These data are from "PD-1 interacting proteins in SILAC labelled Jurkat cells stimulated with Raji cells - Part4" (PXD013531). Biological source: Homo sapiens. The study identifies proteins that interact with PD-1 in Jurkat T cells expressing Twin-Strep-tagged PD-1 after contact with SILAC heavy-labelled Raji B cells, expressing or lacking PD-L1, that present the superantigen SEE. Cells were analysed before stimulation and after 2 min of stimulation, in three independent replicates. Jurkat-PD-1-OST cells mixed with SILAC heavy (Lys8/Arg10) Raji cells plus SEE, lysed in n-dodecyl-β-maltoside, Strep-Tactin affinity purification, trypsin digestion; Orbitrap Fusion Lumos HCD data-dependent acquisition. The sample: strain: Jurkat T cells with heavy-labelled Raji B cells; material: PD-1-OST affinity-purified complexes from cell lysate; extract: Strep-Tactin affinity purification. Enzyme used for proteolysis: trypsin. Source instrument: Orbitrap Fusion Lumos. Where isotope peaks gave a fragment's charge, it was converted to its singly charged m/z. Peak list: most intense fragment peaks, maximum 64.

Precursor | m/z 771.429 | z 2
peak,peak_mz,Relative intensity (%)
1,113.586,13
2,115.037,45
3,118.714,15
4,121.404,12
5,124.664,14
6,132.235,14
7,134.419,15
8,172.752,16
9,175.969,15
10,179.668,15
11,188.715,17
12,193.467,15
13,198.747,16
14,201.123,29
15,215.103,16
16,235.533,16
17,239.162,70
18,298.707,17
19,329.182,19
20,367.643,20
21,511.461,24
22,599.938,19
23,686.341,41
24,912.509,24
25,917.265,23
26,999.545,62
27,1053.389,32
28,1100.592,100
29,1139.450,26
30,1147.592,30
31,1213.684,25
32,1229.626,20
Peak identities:
m/z 201.12: b2
m/z 329.18: b3
m/z 686.34: y6
m/z 912.51: y8
m/z 999.55: y9
m/z 1100.59: y10
m/z 1213.68: y11
Peptide call: LSQLTSLLSSIEDK(+8)
Confidence in the match: 90%
Competing matches: none
PTMs: a heavy SILAC label on K14; Formula: C60[13C]6H116N14[15N]2O25; Monoisotopic mass: 1540.8440 Da; Explained intensity: 36%; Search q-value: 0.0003; Protein: Phosphatidylinositol 3,4,5-trisphosphate 5-phosphatase 1 (INPP5D, Q92835); Residues: 265-278; Protein's organism: Homo sapiens; Residues whose order the peaks leave open: L1-S2, S9-K14